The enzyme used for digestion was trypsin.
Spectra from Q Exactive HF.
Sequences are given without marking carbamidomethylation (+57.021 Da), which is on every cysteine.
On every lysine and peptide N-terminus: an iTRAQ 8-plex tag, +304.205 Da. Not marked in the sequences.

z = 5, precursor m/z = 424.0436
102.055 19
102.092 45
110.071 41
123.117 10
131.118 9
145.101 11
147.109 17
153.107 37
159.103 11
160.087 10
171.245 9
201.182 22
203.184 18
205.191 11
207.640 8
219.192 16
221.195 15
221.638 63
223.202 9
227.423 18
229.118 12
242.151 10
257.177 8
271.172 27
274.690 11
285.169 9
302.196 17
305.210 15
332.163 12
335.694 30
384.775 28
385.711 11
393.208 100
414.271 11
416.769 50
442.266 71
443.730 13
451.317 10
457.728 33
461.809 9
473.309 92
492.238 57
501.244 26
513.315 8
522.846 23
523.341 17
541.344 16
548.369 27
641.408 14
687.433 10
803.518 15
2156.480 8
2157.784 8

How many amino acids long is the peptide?
13 amino acid residues.

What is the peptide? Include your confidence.
* HVEDESAVLQRPK	almost certain

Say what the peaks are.
mz,ion
451.317,y1
548.369,y2
274.690,y2 2+
416.769,y4 2+
473.309,y5 2+
522.846,y6 2+
442.266,b1
221.638,b1 2+
541.344,b2
271.172,b2 2+
335.694,b3 2+
393.208,b4 2+
457.728,b5 2+
501.244,b6 2+
492.238,b6-H2O 2+
414.271,a1
229.118,internal-VE
242.151,internal-LQ
102.055,imm(E)
110.071,imm(H)
305.210,tag ion

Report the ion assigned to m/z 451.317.
m/z 451.317 is labelled y1, which refers to the last residue (K), charge 1+.

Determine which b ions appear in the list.
b1, b2, b3, b4, b5 and b6.